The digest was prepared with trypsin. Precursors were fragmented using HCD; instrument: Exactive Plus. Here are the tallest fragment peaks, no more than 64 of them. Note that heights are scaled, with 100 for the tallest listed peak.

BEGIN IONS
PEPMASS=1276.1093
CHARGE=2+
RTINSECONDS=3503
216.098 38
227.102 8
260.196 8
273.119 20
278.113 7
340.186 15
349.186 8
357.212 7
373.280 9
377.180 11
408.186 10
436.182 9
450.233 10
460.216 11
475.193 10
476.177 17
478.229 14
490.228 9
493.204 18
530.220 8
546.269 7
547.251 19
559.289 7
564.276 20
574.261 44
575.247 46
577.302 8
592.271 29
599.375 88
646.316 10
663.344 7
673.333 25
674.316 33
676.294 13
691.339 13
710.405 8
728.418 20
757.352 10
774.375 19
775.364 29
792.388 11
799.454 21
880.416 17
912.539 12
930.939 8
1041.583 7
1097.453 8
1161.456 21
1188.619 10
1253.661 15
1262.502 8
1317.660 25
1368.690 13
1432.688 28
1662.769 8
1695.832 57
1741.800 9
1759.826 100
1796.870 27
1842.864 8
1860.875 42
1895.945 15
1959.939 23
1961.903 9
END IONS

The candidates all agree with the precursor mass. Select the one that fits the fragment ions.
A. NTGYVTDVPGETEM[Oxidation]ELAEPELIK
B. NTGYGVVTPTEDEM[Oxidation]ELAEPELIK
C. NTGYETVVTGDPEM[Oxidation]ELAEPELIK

B

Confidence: 99%
Explained peaks: 260.20 y2; 373.28 y3; 599.38 y5; 728.42 y6; 799.45 y7; 912.54 y8; 1041.58 y9; 1188.62 y10; 1317.66 y11; 1432.69 y12; 1662.77 y14; 1759.83 y15; 880.42 y15^2+; 1860.88 y16; 930.94 y16^2+; 1959.94 y17; 216.10 b2; 273.12 b3; 436.18 b4; 493.20 b5; 592.27 b6; 691.34 b7; 792.39 b8; 710.41 y6-H2O; 1253.66 y11-CH4SO; 1368.69 y12-CH4SO; 1695.83 y15-CH4SO; 1796.87 y16-CH4SO; 1842.86 y16-H2O; 1895.95 y17-CH4SO; 475.19 b5-H2O; 476.18 b5-NH3; 574.26 b6-H2O; 575.25 b6-NH3; 673.33 b7-H2O; 674.32 b7-NH3; 774.38 b8-H2O; 775.36 b8-NH3; 408.19 a4; 564.28 a6; 663.34 a7; 227.10 int(EP); 278.11 int(GYG); 340.19 int(PEL); 357.21 int(GVVT); 377.18 int(GYGV)